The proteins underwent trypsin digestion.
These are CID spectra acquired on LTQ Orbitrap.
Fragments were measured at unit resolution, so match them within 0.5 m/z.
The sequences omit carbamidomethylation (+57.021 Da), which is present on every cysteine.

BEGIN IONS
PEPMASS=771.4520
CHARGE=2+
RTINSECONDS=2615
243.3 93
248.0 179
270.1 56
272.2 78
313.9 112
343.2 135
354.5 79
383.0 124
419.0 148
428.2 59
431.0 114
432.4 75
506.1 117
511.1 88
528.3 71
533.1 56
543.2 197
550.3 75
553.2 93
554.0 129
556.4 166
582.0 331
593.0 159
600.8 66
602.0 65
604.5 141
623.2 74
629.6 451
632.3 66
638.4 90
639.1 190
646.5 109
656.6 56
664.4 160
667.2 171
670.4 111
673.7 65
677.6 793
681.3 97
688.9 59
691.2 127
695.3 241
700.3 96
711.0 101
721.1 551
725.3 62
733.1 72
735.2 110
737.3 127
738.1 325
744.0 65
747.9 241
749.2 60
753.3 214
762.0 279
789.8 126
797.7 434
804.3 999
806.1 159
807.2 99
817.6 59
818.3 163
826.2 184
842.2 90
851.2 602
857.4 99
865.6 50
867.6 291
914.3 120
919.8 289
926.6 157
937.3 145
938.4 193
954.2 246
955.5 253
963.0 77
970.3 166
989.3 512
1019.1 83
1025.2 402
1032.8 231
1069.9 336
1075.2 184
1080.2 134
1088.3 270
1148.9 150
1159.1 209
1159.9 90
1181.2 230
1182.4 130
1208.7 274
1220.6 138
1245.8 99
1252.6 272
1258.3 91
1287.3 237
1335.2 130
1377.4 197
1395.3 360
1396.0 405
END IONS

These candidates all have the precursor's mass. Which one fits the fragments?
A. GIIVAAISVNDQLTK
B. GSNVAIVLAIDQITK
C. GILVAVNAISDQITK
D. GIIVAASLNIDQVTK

Choice C (GILVAVNAISDQITK).

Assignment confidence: 0.99
Assignments: 248.0 is y2, 383.0 is b4, 553.2 is b6, 629.6 is y12^2+, 667.2 is b7, 691.2 is y6, 721.1 is b8-17, 738.1 is b8, 804.3 is y7, 851.2 is b9, 938.4 is b10, 989.3 is y9, 1088.3 is y10, 1181.2 is b12, 1182.4 is b12 isotope, 1258.3 is y12, 1395.3 is b14